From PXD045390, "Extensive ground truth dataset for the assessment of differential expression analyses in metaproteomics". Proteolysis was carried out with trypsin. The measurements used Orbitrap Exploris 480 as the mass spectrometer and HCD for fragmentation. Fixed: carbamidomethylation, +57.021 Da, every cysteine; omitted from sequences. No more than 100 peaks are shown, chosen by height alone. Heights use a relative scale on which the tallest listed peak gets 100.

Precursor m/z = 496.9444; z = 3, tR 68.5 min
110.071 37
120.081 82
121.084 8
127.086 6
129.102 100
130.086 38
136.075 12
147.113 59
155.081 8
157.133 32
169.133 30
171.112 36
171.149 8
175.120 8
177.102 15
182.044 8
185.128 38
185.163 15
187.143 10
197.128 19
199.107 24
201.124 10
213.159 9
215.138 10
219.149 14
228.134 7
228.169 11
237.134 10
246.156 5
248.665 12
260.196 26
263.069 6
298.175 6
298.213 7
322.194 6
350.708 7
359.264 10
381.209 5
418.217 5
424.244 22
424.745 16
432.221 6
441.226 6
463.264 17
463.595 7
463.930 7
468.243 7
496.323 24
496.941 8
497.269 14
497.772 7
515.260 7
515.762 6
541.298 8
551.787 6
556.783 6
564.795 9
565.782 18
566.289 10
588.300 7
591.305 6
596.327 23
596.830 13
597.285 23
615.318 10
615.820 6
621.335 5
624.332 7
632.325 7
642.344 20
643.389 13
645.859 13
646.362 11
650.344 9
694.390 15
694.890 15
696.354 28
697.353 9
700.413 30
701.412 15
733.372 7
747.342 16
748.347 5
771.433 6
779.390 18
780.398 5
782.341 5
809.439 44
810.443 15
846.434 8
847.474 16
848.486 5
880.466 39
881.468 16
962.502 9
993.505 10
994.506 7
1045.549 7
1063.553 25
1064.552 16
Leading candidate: TPVKTDFGFHVIK - 99%
Elemental formula: C71H109N17O18 | Share of listed intensity explained: 62% | Bonds covered: 12 of 12 | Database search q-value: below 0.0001
Peak annotations:
mz,ion
110.07,imm. H
120.08,imm. F
121.08,imm. F 13C
129.10,y(1)-H2O
130.09,y(1)-NH3
147.11,y(1)
169.13,internal-PV-CO
171.11,a(2)
185.16,internal-VI-CO
197.13,internal-PV
199.11,b(2)
213.16,internal-VI
228.17,internal-VK
237.13,internal-HV
248.67,y(4) 2+
260.20,y(2)
298.18,b(3)
350.71,y(6) 2+
359.26,y(3)
424.24,y(7) 2+
424.75,y(7) 2+ 13C
441.23,internal-GFHV
463.26,y(12) 3+
463.60,y(12) 3+ 13C
463.93,y(12) 3+ 13C2
496.94,prec 3+
541.30,internal-PVKTD
556.78,b(10)-H2O 2+
565.78,b(10) 2+
566.29,b(10) 2+ 13C
596.33,y(10) 2+
596.83,y(10) 2+ 13C
615.32,b(11) 2+
615.82,b(11) 2+ 13C
624.33,b(6)-H2O
642.34,b(6)
643.39,y(5)
645.86,y(11) 2+
646.36,y(11) 2+ 13C
694.39,y(12) 2+
694.89,y(12) 2+ 13C
700.41,y(6)
701.41,y(6) 13C
846.43,b(8)
847.47,y(7)
962.50,y(8)
993.51,b(9)
994.51,b(9) 13C
1045.55,y(9)-H2O
1063.55,y(9)
1064.55,y(9) 13C
Likely co-fragmented peptide: IALVEAYSK (2+), giving b(2) 185.13, b(3) 298.21, y(4) 468.24, y(5) 597.29, y(6) 696.35, y(7) 809.44